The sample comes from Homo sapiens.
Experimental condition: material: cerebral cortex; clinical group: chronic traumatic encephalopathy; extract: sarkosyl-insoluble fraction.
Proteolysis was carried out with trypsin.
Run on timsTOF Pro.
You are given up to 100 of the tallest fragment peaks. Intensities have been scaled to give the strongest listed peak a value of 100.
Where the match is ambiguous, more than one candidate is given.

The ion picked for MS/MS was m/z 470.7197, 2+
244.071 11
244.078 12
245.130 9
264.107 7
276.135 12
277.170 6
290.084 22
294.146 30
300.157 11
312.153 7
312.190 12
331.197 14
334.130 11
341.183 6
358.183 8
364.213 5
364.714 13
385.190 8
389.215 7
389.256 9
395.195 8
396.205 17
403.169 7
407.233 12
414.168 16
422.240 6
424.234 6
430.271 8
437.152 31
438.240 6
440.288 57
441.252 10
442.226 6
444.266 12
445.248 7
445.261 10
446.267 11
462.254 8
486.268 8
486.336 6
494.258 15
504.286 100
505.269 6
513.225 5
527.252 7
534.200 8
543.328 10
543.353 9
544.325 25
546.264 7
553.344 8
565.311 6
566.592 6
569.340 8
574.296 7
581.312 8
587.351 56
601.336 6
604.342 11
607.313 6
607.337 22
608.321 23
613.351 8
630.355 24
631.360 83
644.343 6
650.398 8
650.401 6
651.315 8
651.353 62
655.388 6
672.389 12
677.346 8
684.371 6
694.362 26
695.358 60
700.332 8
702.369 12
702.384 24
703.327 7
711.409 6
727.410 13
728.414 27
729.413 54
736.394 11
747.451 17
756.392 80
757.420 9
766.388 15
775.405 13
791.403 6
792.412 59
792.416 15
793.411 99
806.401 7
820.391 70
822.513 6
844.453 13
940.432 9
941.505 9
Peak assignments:
294.146,y2 +M(+15.99)K
407.233,y3 +I
504.286,y4 +P
651.353,y5 +F
766.388,y6 +D
290.084,b2 +C(+71.04)D
437.152,b3 +F
534.200,b4 +P
440.288,y4-CH4SO
702.384,y6-CH4SO
940.432,precursor
Sequence: C(+71.04)DFPIM(+15.99)K
Probability: 99%
Formula: C41H65N9O12S2
Calculated monoisotopic mass: 939.4194 Da
Precursor mass error: +5.8 ppm
Intensity explained: 21%
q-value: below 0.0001
Protein's organism: Homo sapiens
Observed mass: 939.425 Da
Residues the ladder does not order: M6-K7